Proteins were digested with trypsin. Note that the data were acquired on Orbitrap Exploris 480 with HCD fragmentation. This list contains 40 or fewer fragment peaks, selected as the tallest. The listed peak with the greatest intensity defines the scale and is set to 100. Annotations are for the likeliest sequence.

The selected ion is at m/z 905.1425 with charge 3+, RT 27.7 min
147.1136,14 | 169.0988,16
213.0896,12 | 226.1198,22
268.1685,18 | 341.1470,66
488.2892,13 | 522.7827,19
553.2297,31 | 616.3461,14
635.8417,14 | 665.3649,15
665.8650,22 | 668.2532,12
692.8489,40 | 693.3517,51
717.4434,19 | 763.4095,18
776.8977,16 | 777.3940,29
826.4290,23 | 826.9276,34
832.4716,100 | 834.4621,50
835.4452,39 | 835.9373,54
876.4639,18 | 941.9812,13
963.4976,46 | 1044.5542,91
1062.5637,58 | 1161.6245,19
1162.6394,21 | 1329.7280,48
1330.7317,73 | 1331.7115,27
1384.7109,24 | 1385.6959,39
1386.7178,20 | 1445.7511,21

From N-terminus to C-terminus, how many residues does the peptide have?
Its length is 25 residues.

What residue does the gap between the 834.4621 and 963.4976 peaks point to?
The peaks are 129.0355 apart, matching glutamate (E) with residue mass 129.0426.

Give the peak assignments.
y1 147.1136, int(PA) 169.0988, int(DP) 213.0896, int(PQ) 226.1198, int(PAV) 268.1685, int(DPQ) 341.1470, y5 488.2892, b9^2+ 522.7827, int(PDPQD) 553.2297, y6 616.3461, y13^2+ 665.3649, y13^2+ 13C 665.8650, b12^2+ 692.8489, b12^2+ 13C 693.3517, b6 717.4434, y7 763.4095, b14^2+ 776.8977, b14^2+ 13C 777.3940, b15^2+ 826.4290, y16-NH3^2+ 826.9276, b7 832.4716, y8 834.4621, y16^2+ 835.4452, y9 963.4976, b9 1044.5542, y10 1062.5637, y11 1161.6245, y13 1329.7280, y13 13C 1330.7317, b12 1384.7109

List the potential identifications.
KRGYLVDPDPQDPAVVEAFQNGAVK
Probability: 99%
Other possibilities: none in contention